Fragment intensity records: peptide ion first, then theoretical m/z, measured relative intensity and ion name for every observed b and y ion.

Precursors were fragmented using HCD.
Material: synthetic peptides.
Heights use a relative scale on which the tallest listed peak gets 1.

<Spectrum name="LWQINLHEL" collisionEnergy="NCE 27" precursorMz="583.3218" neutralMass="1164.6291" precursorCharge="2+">
<peak_list>
  <ion mz="866.473" RelativeIntensity="1.00" annotation="y7"/>
  <ion mz="300.171" RelativeIntensity="0.72" annotation="b2"/>
  <ion mz="738.414" RelativeIntensity="0.56" annotation="y6"/>
  <ion mz="625.330" RelativeIntensity="0.37" annotation="y5"/>
  <ion mz="398.203" RelativeIntensity="0.32" annotation="y3"/>
  <ion mz="428.229" RelativeIntensity="0.26" annotation="b3"/>
  <ion mz="526.780" RelativeIntensity="0.21" annotation="y8++"/>
  <ion mz="1052.552" RelativeIntensity="0.17" annotation="y8"/>
  <ion mz="511.287" RelativeIntensity="0.08" annotation="y4"/>
  <ion mz="132.102" RelativeIntensity="0.07" annotation="y1"/>
</peak_list>
</Spectrum>

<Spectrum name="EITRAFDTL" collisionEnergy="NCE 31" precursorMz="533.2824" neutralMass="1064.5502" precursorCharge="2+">
<peak_list>
  <ion mz="833.415" RelativeIntensity="1.00" annotation="b7"/>
  <ion mz="132.102" RelativeIntensity="0.59" annotation="y1"/>
  <ion mz="823.431" RelativeIntensity="0.58" annotation="y7"/>
  <ion mz="233.150" RelativeIntensity="0.42" annotation="y2"/>
  <ion mz="934.463" RelativeIntensity="0.36" annotation="b8"/>
  <ion mz="718.388" RelativeIntensity="0.14" annotation="b6"/>
  <ion mz="243.134" RelativeIntensity="0.12" annotation="b2"/>
</peak_list>
</Spectrum>

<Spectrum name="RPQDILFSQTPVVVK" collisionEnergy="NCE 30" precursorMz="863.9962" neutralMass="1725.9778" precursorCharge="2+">
<peak_list>
  <ion mz="1186.621" RelativeIntensity="1.00" annotation="b10"/>
  <ion mz="593.814" RelativeIntensity="0.74" annotation="b10++"/>
  <ion mz="246.181" RelativeIntensity="0.70" annotation="y2"/>
  <ion mz="541.371" RelativeIntensity="0.62" annotation="y5"/>
  <ion mz="345.250" RelativeIntensity="0.48" annotation="y3"/>
  <ion mz="147.113" RelativeIntensity="0.44" annotation="y1"/>
  <ion mz="870.483" RelativeIntensity="0.35" annotation="b7"/>
  <ion mz="691.875" RelativeIntensity="0.34" annotation="b12++"/>
  <ion mz="1085.574" RelativeIntensity="0.32" annotation="b9"/>
  <ion mz="1481.811" RelativeIntensity="0.32" annotation="b13"/>
  <ion mz="497.247" RelativeIntensity="0.30" annotation="b4"/>
  <ion mz="1382.743" RelativeIntensity="0.30" annotation="b12"/>
  <ion mz="723.415" RelativeIntensity="0.22" annotation="b6"/>
  <ion mz="741.409" RelativeIntensity="0.21" annotation="b13++"/>
  <ion mz="543.291" RelativeIntensity="0.17" annotation="b9++"/>
  <ion mz="957.515" RelativeIntensity="0.16" annotation="b8"/>
  <ion mz="1580.880" RelativeIntensity="0.15" annotation="b14"/>
  <ion mz="610.331" RelativeIntensity="0.12" annotation="b5"/>
  <ion mz="1230.746" RelativeIntensity="0.10" annotation="y11"/>
  <ion mz="857.509" RelativeIntensity="0.09" annotation="y8"/>
  <ion mz="790.943" RelativeIntensity="0.08" annotation="b14++"/>
  <ion mz="479.261" RelativeIntensity="0.06" annotation="b8++"/>
  <ion mz="254.161" RelativeIntensity="0.05" annotation="b2"/>
  <ion mz="435.745" RelativeIntensity="0.05" annotation="b7++"/>
  <ion mz="1004.578" RelativeIntensity="0.05" annotation="y9"/>
  <ion mz="382.220" RelativeIntensity="0.01" annotation="b3"/>
</peak_list>
</Spectrum>

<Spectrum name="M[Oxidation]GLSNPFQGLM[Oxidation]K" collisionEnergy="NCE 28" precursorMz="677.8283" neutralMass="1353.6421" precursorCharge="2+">
<peak_list>
  <ion mz="836.433" RelativeIntensity="1.00" annotation="y7"/>
  <ion mz="318.148" RelativeIntensity="0.90" annotation="b3"/>
  <ion mz="1037.508" RelativeIntensity="0.56" annotation="y9"/>
  <ion mz="205.064" RelativeIntensity="0.55" annotation="b2"/>
  <ion mz="464.254" RelativeIntensity="0.40" annotation="y4"/>
  <ion mz="950.476" RelativeIntensity="0.25" annotation="y8"/>
  <ion mz="294.148" RelativeIntensity="0.19" annotation="y2"/>
  <ion mz="405.180" RelativeIntensity="0.15" annotation="b4"/>
  <ion mz="519.223" RelativeIntensity="0.15" annotation="b5"/>
  <ion mz="592.312" RelativeIntensity="0.14" annotation="y5"/>
  <ion mz="147.113" RelativeIntensity="0.11" annotation="y1"/>
  <ion mz="418.720" RelativeIntensity="0.09" annotation="y7++"/>
  <ion mz="739.381" RelativeIntensity="0.09" annotation="y6"/>
  <ion mz="407.232" RelativeIntensity="0.05" annotation="y3"/>
  <ion mz="1150.593" RelativeIntensity="0.05" annotation="y10"/>
  <ion mz="1207.614" RelativeIntensity="0.05" annotation="y11"/>
  <ion mz="891.403" RelativeIntensity="0.04" annotation="b8"/>
  <ion mz="763.344" RelativeIntensity="0.03" annotation="b7"/>
  <ion mz="475.742" RelativeIntensity="0.02" annotation="y8++"/>
  <ion mz="616.276" RelativeIntensity="0.02" annotation="b6"/>
  <ion mz="1061.508" RelativeIntensity="0.02" annotation="b10"/>
  <ion mz="575.800" RelativeIntensity="0.01" annotation="y10++"/>
  <ion mz="604.311" RelativeIntensity="0.01" annotation="y11++"/>
  <ion mz="948.424" RelativeIntensity="0.01" annotation="b9"/>
</peak_list>
</Spectrum>

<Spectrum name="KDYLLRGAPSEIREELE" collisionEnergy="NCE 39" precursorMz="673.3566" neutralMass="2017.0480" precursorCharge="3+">
<peak_list>
  <ion mz="945.484" RelativeIntensity="1.00" annotation="y16++"/>
  <ion mz="887.970" RelativeIntensity="0.84" annotation="y15++"/>
  <ion mz="788.415" RelativeIntensity="0.47" annotation="y6"/>
  <ion mz="1101.542" RelativeIntensity="0.35" annotation="y9"/>
  <ion mz="148.060" RelativeIntensity="0.30" annotation="y1"/>
  <ion mz="806.439" RelativeIntensity="0.27" annotation="y14++"/>
  <ion mz="1229.601" RelativeIntensity="0.22" annotation="y11"/>
  <ion mz="749.897" RelativeIntensity="0.19" annotation="y13++"/>
  <ion mz="1004.490" RelativeIntensity="0.17" annotation="y8"/>
  <ion mz="244.129" RelativeIntensity="0.16" annotation="b2"/>
  <ion mz="261.145" RelativeIntensity="0.15" annotation="y2"/>
  <ion mz="879.463" RelativeIntensity="0.12" annotation="b15++"/>
  <ion mz="693.355" RelativeIntensity="0.10" annotation="y12++"/>
  <ion mz="917.457" RelativeIntensity="0.10" annotation="y7"/>
  <ion mz="675.331" RelativeIntensity="0.09" annotation="y5"/>
  <ion mz="551.275" RelativeIntensity="0.04" annotation="y9++"/>
  <ion mz="814.941" RelativeIntensity="0.04" annotation="b14++"/>
  <ion mz="1172.579" RelativeIntensity="0.04" annotation="y10"/>
  <ion mz="407.193" RelativeIntensity="0.03" annotation="b3"/>
  <ion mz="520.277" RelativeIntensity="0.03" annotation="b4"/>
  <ion mz="615.828" RelativeIntensity="0.03" annotation="b11++"/>
  <ion mz="633.361" RelativeIntensity="0.03" annotation="b5"/>
  <ion mz="672.370" RelativeIntensity="0.03" annotation="b12++"/>
  <ion mz="459.264" RelativeIntensity="0.02" annotation="b8++"/>
  <ion mz="519.230" RelativeIntensity="0.01" annotation="y4"/>
</peak_list>
</Spectrum>

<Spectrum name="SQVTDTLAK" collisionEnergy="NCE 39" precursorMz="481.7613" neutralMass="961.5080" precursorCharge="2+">
<peak_list>
  <ion mz="216.098" RelativeIntensity="1.00" annotation="b2"/>
  <ion mz="218.150" RelativeIntensity="0.44" annotation="y2"/>
  <ion mz="648.356" RelativeIntensity="0.35" annotation="y6"/>
  <ion mz="432.282" RelativeIntensity="0.28" annotation="y4"/>
  <ion mz="747.425" RelativeIntensity="0.28" annotation="y7"/>
  <ion mz="147.113" RelativeIntensity="0.21" annotation="y1"/>
  <ion mz="331.234" RelativeIntensity="0.20" annotation="y3"/>
  <ion mz="547.309" RelativeIntensity="0.13" annotation="y5"/>
  <ion mz="315.166" RelativeIntensity="0.03" annotation="b3"/>
</peak_list>
</Spectrum>

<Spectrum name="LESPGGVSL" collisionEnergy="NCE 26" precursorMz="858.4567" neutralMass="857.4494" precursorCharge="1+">
<peak_list>
  <ion mz="529.298" RelativeIntensity="1.00" annotation="y6"/>
  <ion mz="616.330" RelativeIntensity="0.47" annotation="y7"/>
  <ion mz="640.330" RelativeIntensity="0.45" annotation="b7"/>
  <ion mz="727.362" RelativeIntensity="0.12" annotation="b8"/>
  <ion mz="541.262" RelativeIntensity="0.06" annotation="b6"/>
  <ion mz="330.166" RelativeIntensity="0.03" annotation="b3"/>
  <ion mz="243.134" RelativeIntensity="0.02" annotation="b2"/>
  <ion mz="484.240" RelativeIntensity="0.02" annotation="b5"/>
  <ion mz="219.134" RelativeIntensity="0.01" annotation="y2"/>
  <ion mz="745.373" RelativeIntensity="0.01" annotation="y8"/>
</peak_list>
</Spectrum>

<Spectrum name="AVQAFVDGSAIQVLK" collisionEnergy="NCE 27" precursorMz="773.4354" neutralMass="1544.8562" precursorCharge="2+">
<peak_list>
  <ion mz="1029.594" RelativeIntensity="1.00" annotation="y10"/>
  <ion mz="930.525" RelativeIntensity="0.92" annotation="y9"/>
  <ion mz="1176.662" RelativeIntensity="0.69" annotation="y11"/>
  <ion mz="299.171" RelativeIntensity="0.67" annotation="b3"/>
  <ion mz="1247.699" RelativeIntensity="0.60" annotation="y12"/>
  <ion mz="370.208" RelativeIntensity="0.48" annotation="b4"/>
  <ion mz="815.499" RelativeIntensity="0.46" annotation="y8"/>
  <ion mz="517.277" RelativeIntensity="0.27" annotation="b5"/>
  <ion mz="171.113" RelativeIntensity="0.18" annotation="b2"/>
  <ion mz="616.345" RelativeIntensity="0.15" annotation="b6"/>
  <ion mz="487.324" RelativeIntensity="0.14" annotation="y4"/>
  <ion mz="600.408" RelativeIntensity="0.12" annotation="y5"/>
  <ion mz="671.445" RelativeIntensity="0.11" annotation="y6"/>
  <ion mz="758.477" RelativeIntensity="0.11" annotation="y7"/>
  <ion mz="260.197" RelativeIntensity="0.10" annotation="y2"/>
  <ion mz="688.383" RelativeIntensity="0.10" annotation="y13++"/>
  <ion mz="147.113" RelativeIntensity="0.08" annotation="y1"/>
  <ion mz="359.265" RelativeIntensity="0.07" annotation="y3"/>
</peak_list>
</Spectrum>

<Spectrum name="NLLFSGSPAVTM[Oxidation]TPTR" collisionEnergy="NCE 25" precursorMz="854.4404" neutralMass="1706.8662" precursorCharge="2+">
<peak_list>
  <ion mz="989.508" RelativeIntensity="1.00" annotation="y9"/>
  <ion mz="341.218" RelativeIntensity="0.76" annotation="b3"/>
  <ion mz="1220.594" RelativeIntensity="0.58" annotation="y12"/>
  <ion mz="1367.662" RelativeIntensity="0.55" annotation="y13"/>
  <ion mz="228.134" RelativeIntensity="0.40" annotation="b2"/>
  <ion mz="1133.562" RelativeIntensity="0.38" annotation="y11"/>
  <ion mz="722.350" RelativeIntensity="0.25" annotation="y6"/>
  <ion mz="719.372" RelativeIntensity="0.17" annotation="b7"/>
  <ion mz="1076.541" RelativeIntensity="0.17" annotation="y10"/>
  <ion mz="488.287" RelativeIntensity="0.15" annotation="b4"/>
  <ion mz="684.335" RelativeIntensity="0.15" annotation="y13++"/>
  <ion mz="740.877" RelativeIntensity="0.14" annotation="y14++"/>
  <ion mz="495.258" RelativeIntensity="0.09" annotation="y9++"/>
  <ion mz="373.219" RelativeIntensity="0.08" annotation="y3"/>
  <ion mz="821.419" RelativeIntensity="0.08" annotation="y7"/>
  <ion mz="575.319" RelativeIntensity="0.07" annotation="b5"/>
  <ion mz="1480.746" RelativeIntensity="0.07" annotation="y14"/>
  <ion mz="474.267" RelativeIntensity="0.05" annotation="y4"/>
  <ion mz="632.340" RelativeIntensity="0.05" annotation="b6"/>
  <ion mz="621.302" RelativeIntensity="0.04" annotation="y5"/>
  <ion mz="892.456" RelativeIntensity="0.04" annotation="y8"/>
  <ion mz="986.531" RelativeIntensity="0.04" annotation="b10"/>
  <ion mz="610.801" RelativeIntensity="0.02" annotation="y12++"/>
  <ion mz="538.774" RelativeIntensity="0.01" annotation="y10++"/>
  <ion mz="887.462" RelativeIntensity="0.01" annotation="b9"/>
</peak_list>
</Spectrum>

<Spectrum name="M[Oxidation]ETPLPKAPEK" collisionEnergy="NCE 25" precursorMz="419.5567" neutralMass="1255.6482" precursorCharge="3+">
<peak_list>
  <ion mz="335.200" RelativeIntensity="1.00" annotation="y6++"/>
  <ion mz="490.792" RelativeIntensity="0.74" annotation="y9++"/>
  <ion mz="669.393" RelativeIntensity="0.72" annotation="y6"/>
  <ion mz="440.269" RelativeIntensity="0.70" annotation="y8++"/>
  <ion mz="147.113" RelativeIntensity="0.29" annotation="y1"/>
  <ion mz="373.208" RelativeIntensity="0.27" annotation="y3"/>
  <ion mz="444.245" RelativeIntensity="0.26" annotation="y4"/>
  <ion mz="277.085" RelativeIntensity="0.23" annotation="b2"/>
  <ion mz="555.314" RelativeIntensity="0.19" annotation="y10++"/>
  <ion mz="391.742" RelativeIntensity="0.14" annotation="y7++"/>
  <ion mz="572.340" RelativeIntensity="0.14" annotation="y5"/>
  <ion mz="378.133" RelativeIntensity="0.13" annotation="b3"/>
  <ion mz="588.270" RelativeIntensity="0.07" annotation="b5"/>
  <ion mz="475.186" RelativeIntensity="0.05" annotation="b4"/>
  <ion mz="879.530" RelativeIntensity="0.05" annotation="y8"/>
  <ion mz="222.626" RelativeIntensity="0.04" annotation="y4++"/>
  <ion mz="276.155" RelativeIntensity="0.04" annotation="y2"/>
  <ion mz="782.477" RelativeIntensity="0.04" annotation="y7"/>
  <ion mz="187.108" RelativeIntensity="0.03" annotation="y3++"/>
  <ion mz="286.674" RelativeIntensity="0.03" annotation="y5++"/>
  <ion mz="491.257" RelativeIntensity="0.02" annotation="b9++"/>
  <ion mz="884.455" RelativeIntensity="0.02" annotation="b8"/>
  <ion mz="442.731" RelativeIntensity="0.01" annotation="b8++"/>
</peak_list>
</Spectrum>

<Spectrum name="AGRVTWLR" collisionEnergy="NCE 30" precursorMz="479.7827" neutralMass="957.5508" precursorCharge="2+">
<peak_list>
  <ion mz="175.119" RelativeIntensity="1.00" annotation="y1"/>
  <ion mz="674.398" RelativeIntensity="0.40" annotation="y5"/>
  <ion mz="784.446" RelativeIntensity="0.39" annotation="b7"/>
  <ion mz="575.330" RelativeIntensity="0.38" annotation="y4"/>
  <ion mz="671.362" RelativeIntensity="0.38" annotation="b6"/>
  <ion mz="285.167" RelativeIntensity="0.15" annotation="b3"/>
  <ion mz="288.203" RelativeIntensity="0.14" annotation="y2"/>
  <ion mz="474.282" RelativeIntensity="0.14" annotation="y3"/>
  <ion mz="129.066" RelativeIntensity="0.11" annotation="b2"/>
  <ion mz="485.283" RelativeIntensity="0.10" annotation="b5"/>
  <ion mz="415.753" RelativeIntensity="0.07" annotation="y6++"/>
  <ion mz="336.185" RelativeIntensity="0.03" annotation="b6++"/>
</peak_list>
</Spectrum>